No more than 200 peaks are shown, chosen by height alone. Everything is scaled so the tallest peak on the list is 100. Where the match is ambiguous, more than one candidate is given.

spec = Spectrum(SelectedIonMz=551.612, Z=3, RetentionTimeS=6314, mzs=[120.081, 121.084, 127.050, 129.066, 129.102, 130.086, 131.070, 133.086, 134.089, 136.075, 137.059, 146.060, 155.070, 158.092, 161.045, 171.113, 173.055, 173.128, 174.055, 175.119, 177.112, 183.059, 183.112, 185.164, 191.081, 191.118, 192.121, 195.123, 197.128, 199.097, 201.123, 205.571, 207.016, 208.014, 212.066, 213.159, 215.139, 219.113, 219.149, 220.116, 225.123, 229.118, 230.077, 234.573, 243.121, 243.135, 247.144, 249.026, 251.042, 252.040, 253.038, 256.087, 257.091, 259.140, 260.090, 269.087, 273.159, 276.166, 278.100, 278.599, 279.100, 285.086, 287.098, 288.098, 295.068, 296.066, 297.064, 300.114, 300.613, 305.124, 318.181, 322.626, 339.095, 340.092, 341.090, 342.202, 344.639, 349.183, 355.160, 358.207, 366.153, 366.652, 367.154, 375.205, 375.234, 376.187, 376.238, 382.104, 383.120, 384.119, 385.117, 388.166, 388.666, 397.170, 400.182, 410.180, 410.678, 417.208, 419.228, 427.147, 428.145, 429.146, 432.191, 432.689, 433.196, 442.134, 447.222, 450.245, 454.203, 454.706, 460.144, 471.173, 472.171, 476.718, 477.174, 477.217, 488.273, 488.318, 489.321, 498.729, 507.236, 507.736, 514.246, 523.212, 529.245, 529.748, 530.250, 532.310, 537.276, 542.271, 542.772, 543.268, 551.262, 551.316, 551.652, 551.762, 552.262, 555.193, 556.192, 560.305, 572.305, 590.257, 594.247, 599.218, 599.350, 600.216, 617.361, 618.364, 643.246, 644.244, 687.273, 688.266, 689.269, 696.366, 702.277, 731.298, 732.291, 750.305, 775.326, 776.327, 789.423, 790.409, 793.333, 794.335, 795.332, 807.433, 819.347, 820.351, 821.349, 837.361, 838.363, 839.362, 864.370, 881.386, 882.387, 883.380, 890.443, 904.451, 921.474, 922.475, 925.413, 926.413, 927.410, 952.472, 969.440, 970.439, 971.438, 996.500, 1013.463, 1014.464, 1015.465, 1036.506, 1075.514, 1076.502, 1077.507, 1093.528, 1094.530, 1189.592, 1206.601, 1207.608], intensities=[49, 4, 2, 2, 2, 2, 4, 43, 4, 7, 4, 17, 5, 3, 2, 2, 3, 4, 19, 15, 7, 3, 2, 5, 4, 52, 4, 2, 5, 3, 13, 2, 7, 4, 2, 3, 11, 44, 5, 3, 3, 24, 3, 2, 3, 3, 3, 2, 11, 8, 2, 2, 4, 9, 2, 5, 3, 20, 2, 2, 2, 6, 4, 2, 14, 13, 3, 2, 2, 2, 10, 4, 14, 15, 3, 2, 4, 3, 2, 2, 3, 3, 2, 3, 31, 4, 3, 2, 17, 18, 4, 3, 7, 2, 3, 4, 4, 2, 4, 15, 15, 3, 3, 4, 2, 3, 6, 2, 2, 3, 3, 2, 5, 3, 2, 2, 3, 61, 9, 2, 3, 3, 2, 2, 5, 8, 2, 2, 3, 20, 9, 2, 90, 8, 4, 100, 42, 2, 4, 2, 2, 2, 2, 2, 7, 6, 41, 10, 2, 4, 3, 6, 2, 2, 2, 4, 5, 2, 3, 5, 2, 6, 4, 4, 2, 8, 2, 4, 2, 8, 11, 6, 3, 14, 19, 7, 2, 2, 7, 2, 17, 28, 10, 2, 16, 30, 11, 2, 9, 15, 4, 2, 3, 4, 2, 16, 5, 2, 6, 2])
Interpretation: AFVELGDNW[+3.9949]ELVTR
Confidence: very likely
PTMs: oxidation to kynurenine on W9 | Elemental formula: C74H113N19O24 | Calculated mass: 1651.8206 Da | Matched intensity: 30% | Bonds covered: 12 of 13 | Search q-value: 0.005 | Precursor neutral mass: 1651.814 Da | Order taken from the database: A1-F2
Peak annotations:
488.318	y4
191.118	a2
120.081	imm(F)
219.113	b2
617.361	y5
375.234	y3
276.166	y2
1093.528	y9
175.119	y1
318.181	b3
618.364	y5 13C
259.140	y2-NH3
489.321	y4 13C
807.433	y6
599.350	y5-H2O
921.474	y7
790.409	y6-NH3
1206.601	y10
447.222	b4
1094.530	y9 13C
287.098	GDN internal
376.187	FVE internal
192.121	a2 13C
121.084	imm(F) 13C
419.228	a4
1076.502	y9-NH3
376.238	y3 13C
1075.514	y9-H2O
220.116	b2 13C
400.182	LGDN internal
158.092	y1-NH3
1207.608	y10 13C
560.305	b5
358.207	y3-NH3
1036.506	y8
904.451	y7-NH3
789.423	y6-H2O
342.202	VEL internal
1077.507	y9-NH3 13C
532.310	a5
477.174	GDNW[+3.9949] internal
1189.592	y10-NH3
922.475	y7 13C

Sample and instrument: The sample was taken from Marchantia polymorpha. The protein sample was treated with trypsin for digestion. Data were collected with HCD fragmentation on Orbitrap Exploris 480.